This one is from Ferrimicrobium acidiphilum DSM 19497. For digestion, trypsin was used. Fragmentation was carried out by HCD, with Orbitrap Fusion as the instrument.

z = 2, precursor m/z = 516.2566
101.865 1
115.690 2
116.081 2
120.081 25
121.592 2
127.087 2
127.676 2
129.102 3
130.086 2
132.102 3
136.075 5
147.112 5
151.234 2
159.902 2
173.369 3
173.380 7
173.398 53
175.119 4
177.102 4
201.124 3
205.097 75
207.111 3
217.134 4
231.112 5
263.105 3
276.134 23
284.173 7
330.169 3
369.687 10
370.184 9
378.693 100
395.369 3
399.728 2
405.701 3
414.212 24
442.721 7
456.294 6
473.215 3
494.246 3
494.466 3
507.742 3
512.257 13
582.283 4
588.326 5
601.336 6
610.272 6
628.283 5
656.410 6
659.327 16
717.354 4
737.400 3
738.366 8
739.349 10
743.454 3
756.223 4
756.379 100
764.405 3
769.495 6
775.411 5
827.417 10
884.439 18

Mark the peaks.
147.112 -> y1+ | 284.173 -> y2+ | 512.257 -> y4+ | 659.327 -> y5+ | 330.169 -> y5++ | 756.379 -> y6+ | 378.693 -> y6++ | 827.417 -> y7+ | 414.212 -> y7++ | 884.439 -> y8+ | 442.721 -> y8++ | 205.097 -> b2+ | 276.134 -> b3+ | 129.102 -> y1-H2O+ | 130.086 -> y1-NH3+ | 494.246 -> y4-H2O+ | 739.349 -> y6-NH3+ | 370.184 -> y6-NH3++ | 405.701 -> y7-NH3++ | 177.102 -> a2+ | 507.742 -> p-NH3++ | 473.215 -> int(PFNN) | 610.272 -> int(PFNNH) | 120.081 -> imm F

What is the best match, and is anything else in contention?
FGAPFNNHK
Match probability: 99%
Competing matches: nothing close

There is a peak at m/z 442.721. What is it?
What appears at m/z 442.721 is y8++, namely the last 8 residues (GAPFNNHK), charge 2+.

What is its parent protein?
Aspartate-proton symporter (yveA1, A0A0D8FWH4), residues 483 to 491.

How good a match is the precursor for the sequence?
The computed m/z is 516.2565; the error is therefore +0.2 ppm.

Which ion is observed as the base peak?
The ion y6++ gives the peak at m/z 378.693; it corresponds to the last 6 residues (PFNNHK), charge 2+.